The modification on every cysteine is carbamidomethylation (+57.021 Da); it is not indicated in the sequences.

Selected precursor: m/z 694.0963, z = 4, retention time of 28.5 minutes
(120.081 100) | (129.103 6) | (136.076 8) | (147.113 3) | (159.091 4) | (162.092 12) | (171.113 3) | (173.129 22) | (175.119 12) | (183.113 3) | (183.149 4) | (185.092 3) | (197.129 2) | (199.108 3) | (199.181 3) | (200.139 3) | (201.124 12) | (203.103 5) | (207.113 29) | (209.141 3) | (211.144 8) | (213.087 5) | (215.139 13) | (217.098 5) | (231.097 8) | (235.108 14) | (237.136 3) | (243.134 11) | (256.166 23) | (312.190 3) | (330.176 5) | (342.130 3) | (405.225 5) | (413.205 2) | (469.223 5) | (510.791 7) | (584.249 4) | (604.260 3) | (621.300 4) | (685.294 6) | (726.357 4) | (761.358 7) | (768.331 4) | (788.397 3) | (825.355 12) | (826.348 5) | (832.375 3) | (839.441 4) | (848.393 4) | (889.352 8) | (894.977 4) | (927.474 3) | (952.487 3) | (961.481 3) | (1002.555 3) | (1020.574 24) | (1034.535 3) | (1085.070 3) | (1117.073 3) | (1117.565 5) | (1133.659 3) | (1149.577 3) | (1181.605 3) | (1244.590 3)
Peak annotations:
y1 +R	175.12
y3 +M(ox)F	469.22
y4 +D	584.25
y5 +T	685.29
y7 +GM(ox)	889.35
b2 +FS	235.11
y3-CH4SO	405.23
y5-CH4SO	621.30
y6-CH4SO	768.33
y7-CH4SO	825.36
b2-H2O	217.10
a2	207.11
Imm-F	120.08
Call: FSLETEVDLRKPLENLGM(ox)TDM(ox)FR (confidence 90%)
PTMs: oxidation on M18 and oxidation on M21; Formula: C120H193N31O40S2; Calculated mass: 2772.3463 Da; Mass error: +3.5 ppm; Bond coverage: 6 of 22; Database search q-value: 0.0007; Order not fixed by the main ion series: F1-S2, L3-L16, G17-M18, M21-F22

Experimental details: Organism of origin: Homo sapiens. The proteins were cleaved with trypsin. MS instrument: Q Exactive Plus | fragmentation: HCD.